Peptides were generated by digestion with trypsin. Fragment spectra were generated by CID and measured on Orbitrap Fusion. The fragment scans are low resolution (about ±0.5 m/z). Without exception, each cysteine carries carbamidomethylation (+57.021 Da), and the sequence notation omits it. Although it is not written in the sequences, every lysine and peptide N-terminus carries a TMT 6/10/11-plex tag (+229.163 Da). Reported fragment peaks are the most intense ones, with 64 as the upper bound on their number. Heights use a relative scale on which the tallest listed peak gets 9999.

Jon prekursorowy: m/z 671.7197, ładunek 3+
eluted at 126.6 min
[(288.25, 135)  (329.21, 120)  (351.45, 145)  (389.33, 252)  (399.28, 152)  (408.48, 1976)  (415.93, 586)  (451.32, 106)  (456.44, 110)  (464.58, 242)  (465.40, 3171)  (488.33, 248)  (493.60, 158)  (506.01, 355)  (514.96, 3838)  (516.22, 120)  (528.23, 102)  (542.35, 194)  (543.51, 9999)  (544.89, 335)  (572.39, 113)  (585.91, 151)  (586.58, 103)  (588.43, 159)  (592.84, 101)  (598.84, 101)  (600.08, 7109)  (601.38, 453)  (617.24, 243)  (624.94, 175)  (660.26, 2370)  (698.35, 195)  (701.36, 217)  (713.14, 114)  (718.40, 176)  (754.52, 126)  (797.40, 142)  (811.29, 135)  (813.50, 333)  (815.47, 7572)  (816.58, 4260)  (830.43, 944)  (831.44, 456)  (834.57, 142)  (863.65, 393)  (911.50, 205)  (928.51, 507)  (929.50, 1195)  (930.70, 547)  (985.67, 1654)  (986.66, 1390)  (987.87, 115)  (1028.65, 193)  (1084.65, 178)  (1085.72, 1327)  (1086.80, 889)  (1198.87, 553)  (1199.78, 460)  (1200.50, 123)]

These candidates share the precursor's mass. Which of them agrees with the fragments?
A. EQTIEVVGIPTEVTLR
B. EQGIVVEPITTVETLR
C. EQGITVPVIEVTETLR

A, namely EQTIEVVGIPTEVTLR. b and y ions matched in the spectrum: 22 for A, 5 for B and 3 for C.

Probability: 0.99
Ion assignments: 389.33 y3 | 408.48 y7^2 | 488.33 y4 | 514.96 b7^2 | 543.51 b8^2 | 600.08 b9^2 | 617.24 y5 | 815.47 y7 | 816.58 y7 iso1 | 830.43 b5 | 831.44 b5 iso1 | 863.65 b14^2 | 928.51 y8 | 929.50 b6 | 930.70 b6 iso1 | 985.67 y9 | 1084.65 y10 | 1085.72 b8 | 1086.80 b8 iso1 | 1198.87 b9 | 1199.78 b9 iso1